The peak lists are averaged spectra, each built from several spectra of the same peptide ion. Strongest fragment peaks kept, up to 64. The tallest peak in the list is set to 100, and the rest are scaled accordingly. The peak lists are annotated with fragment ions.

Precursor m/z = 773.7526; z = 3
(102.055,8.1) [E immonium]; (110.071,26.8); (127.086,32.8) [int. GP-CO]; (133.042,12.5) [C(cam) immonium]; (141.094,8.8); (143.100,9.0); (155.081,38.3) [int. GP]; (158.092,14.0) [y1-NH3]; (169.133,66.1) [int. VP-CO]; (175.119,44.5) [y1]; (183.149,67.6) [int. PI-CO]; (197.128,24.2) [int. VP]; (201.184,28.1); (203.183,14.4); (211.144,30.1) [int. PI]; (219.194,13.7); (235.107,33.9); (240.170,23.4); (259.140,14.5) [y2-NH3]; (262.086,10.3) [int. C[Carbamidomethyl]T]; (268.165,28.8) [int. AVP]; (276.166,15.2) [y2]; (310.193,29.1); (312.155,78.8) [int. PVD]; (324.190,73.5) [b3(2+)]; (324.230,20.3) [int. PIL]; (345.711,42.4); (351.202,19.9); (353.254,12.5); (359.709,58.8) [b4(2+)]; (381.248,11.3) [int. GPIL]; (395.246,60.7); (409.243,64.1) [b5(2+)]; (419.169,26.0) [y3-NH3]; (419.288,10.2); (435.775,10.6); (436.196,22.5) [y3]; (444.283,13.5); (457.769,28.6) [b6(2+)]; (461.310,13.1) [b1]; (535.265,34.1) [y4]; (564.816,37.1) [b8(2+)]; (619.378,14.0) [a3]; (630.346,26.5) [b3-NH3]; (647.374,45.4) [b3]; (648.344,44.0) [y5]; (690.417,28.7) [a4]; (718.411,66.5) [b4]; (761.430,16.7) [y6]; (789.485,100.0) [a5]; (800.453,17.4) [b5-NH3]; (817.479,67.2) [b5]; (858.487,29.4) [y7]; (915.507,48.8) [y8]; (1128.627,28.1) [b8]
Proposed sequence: [iTRAQ8plex]-RGEAVPVDFEGPILVC[Carbamidomethyl]TR
Reliability: 0.99
Lower-ranked matches: none
Modified residues: an iTRAQ 8-plex tag on the N-terminus and carbamidomethylation on C16
Molecular formula: C95[13C]7H167N28[15N]O30S
Intensity explained: 80%
Bonds covered: 14 of 17

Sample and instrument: Sample origin: Arabidopsis thaliana. MS2 fragmentation method: HCD.